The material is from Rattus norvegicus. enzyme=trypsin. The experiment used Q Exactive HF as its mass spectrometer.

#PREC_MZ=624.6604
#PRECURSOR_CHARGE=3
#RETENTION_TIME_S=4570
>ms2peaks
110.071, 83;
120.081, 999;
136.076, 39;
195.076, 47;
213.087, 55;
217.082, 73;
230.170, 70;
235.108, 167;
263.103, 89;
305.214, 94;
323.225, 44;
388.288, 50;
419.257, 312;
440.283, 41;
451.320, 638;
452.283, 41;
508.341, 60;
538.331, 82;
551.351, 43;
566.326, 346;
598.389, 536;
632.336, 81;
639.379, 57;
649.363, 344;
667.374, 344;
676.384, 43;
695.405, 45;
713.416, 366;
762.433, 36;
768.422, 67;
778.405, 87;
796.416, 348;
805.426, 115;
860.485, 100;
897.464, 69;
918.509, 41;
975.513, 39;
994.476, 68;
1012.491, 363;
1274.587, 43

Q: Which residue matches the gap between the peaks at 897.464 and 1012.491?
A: With a residue mass of 115.027, aspartate (D) matches the gap of 115.027.

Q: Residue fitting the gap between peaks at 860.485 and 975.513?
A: The distance between the peaks is 115.028, which fits the residue mass of aspartate (D), 115.027.

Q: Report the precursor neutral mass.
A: Applying (m/z − 1.00728) × 3 yields 1870.959 Da.

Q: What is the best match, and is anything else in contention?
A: (tmtpro)-NFTETDFDFK(tmtpro) (99%)

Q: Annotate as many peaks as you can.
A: 120.081 (Imm-F), 217.082 (internal TD), 235.108 (internal DF-CO), 263.103 (internal DF), 305.214 (intact tag), 419.257 (b1), 451.320 (y1), 538.331 (a2), 566.326 (b2), 598.389 (y2), 639.379 (a3), 649.363 (b3-H2O), 667.374 (b3), 695.405 (y3-H2O), 713.416 (y3), 768.422 (a4), 778.405 (b4-H2O), 796.416 (b4), 860.485 (y4), 897.464 (b5), 975.513 (y5), 994.476 (b6-H2O), 1012.491 (b6), 1274.587 (b8)

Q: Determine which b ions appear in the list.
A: b1, b2, b3, b4, b5, b6 and b8.

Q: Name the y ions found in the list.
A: y1, y2, y3, y4 and y5.

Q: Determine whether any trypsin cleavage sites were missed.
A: None.

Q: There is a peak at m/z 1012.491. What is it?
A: At m/z 1012.491 the ion is b6, which denotes the first 6 residues (NFTETD), charge 1+.